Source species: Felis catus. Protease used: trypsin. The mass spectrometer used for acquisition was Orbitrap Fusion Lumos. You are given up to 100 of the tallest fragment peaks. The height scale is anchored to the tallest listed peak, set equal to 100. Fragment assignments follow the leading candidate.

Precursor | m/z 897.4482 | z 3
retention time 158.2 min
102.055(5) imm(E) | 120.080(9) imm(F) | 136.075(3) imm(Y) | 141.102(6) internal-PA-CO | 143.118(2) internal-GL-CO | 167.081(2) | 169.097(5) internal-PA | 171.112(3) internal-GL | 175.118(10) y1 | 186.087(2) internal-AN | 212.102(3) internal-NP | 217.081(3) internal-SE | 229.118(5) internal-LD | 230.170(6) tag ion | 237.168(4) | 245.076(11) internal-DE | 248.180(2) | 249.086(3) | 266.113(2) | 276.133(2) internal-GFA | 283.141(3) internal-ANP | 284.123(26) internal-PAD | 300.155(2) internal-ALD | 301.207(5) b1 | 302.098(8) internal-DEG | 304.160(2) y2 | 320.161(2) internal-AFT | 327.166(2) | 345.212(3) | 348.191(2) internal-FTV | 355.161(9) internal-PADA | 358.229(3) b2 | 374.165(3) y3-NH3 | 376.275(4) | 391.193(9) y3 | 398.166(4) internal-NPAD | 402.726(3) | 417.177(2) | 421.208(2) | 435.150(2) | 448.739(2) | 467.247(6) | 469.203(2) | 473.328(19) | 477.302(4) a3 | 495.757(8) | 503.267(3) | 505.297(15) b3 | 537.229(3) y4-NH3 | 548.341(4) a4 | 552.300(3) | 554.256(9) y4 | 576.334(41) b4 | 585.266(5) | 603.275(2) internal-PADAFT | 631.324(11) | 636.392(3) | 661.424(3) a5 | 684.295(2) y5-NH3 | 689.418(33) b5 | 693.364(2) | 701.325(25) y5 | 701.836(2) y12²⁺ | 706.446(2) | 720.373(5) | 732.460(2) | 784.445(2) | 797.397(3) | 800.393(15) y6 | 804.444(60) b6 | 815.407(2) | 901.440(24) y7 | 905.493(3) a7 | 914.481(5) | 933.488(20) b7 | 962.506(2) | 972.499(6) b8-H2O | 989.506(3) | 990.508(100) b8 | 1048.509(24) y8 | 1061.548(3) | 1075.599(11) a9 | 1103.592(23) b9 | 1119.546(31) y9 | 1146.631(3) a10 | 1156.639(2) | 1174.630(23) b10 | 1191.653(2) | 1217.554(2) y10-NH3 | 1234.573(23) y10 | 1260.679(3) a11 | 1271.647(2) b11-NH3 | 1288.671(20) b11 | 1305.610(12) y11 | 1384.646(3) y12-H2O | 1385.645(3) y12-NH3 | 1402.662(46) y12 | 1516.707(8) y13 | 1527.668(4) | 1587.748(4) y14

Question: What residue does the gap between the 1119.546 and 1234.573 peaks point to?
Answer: The gap comes to 115.027. The residue that fits is aspartate (D), residue mass 115.027.

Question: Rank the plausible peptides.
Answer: (tmt)-AGFALDEGLANPADAFTVFYSER
Match confidence: high

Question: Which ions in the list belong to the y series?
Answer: y1, y2, y3, y4, y5, y6, y7, y8, y9, y10, y11, y12, y13 and y14.

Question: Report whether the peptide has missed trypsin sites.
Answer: Zero.